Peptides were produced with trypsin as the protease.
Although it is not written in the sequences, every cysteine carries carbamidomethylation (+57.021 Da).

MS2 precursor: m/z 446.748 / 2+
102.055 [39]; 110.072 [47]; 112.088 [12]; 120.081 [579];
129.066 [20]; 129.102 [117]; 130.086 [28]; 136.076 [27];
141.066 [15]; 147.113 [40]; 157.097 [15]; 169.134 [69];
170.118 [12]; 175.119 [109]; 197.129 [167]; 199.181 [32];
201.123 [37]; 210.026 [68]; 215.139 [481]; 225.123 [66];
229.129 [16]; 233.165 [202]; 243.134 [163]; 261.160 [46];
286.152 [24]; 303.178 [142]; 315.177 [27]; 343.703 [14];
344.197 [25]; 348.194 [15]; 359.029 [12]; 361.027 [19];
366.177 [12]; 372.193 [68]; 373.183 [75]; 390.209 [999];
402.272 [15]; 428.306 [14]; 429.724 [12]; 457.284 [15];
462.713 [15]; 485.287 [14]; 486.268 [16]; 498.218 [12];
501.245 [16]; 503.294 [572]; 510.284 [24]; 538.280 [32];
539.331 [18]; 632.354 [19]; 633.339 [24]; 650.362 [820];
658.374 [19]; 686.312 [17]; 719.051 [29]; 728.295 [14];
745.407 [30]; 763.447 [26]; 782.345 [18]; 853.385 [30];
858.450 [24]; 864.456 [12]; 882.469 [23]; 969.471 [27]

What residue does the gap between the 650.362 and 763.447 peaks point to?
The separation is 113.085, consistent with leucine or isoleucine (L/I) at residue mass 113.084.

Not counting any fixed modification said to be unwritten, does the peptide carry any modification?
None to report.

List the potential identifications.
1. ELFISGAR | 0.99

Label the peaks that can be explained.
175.119  y1
303.178  y3
650.362  y6
763.447  y7
243.134  b2
229.129  y2-NH3
286.152  y3-NH3
373.183  y4-NH3
485.287  y5-H2O
486.268  y5-NH3
632.354  y6-H2O
633.339  y6-NH3
225.123  b2-H2O
372.193  b3-H2O
102.055  a1
215.139  a2
129.066  internal-GA
201.123  internal-IS
233.165  internal-LF-CO
261.160  internal-LF
348.194  internal-FIS
112.088  imm R-NH3
120.081  imm F

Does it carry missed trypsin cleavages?
No.